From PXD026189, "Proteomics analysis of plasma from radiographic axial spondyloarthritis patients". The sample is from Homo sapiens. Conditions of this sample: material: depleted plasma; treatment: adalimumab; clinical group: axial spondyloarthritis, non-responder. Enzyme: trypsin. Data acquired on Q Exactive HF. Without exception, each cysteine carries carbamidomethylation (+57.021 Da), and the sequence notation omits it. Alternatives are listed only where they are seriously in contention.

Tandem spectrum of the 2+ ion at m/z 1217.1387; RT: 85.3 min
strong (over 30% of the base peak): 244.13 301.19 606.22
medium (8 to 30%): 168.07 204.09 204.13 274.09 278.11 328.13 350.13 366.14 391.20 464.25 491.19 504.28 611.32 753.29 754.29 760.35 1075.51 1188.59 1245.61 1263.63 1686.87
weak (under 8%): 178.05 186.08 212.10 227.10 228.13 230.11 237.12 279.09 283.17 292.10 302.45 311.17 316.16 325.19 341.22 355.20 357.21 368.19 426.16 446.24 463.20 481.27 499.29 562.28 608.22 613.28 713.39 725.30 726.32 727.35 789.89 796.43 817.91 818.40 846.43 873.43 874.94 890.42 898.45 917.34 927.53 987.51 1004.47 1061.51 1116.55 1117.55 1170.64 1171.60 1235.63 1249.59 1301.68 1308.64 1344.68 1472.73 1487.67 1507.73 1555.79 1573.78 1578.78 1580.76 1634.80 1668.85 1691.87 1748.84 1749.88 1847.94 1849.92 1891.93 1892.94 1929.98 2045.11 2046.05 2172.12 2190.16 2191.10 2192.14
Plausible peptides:
* YNILPEKEEFPFALGVQTLPQ | 99%
Modifications: none
Mass error: +0.0 ppm
Matched intensity: 31%
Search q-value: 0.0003
From protein: Alpha-2-macroglobulin (A2M, P01023)
Position in protein: 1330-1350
Specificity: one end was not made by the enzyme
Order not shown by the fragments: Y1-N2, P5-E8, P11-F12, Q17-T18, P20-Q21
Fragment matches: y2 244.13 | y3 357.21 | y11 1170.64 | y17 1929.98 | b2 278.11 | b3 391.20 | b4 504.28 | b8 987.51 | b9 1116.55 | b10 1263.63 | b12 1507.73 | b13 1578.78 | b13^2+ 789.89 | b14 1691.87 | b14^2+ 846.43 | b15^2+ 874.94 | b16 1847.94 | b19 2190.16 | y2-17 227.10 | y15-17 1686.87 | b10-18 1245.61 | b19-18 2172.12 | a10 1235.63 | internal PFA 316.16 | internal NIL 341.22 | internal PEK 355.20 | internal PEKEE 613.28 | internal PEKEEF 760.35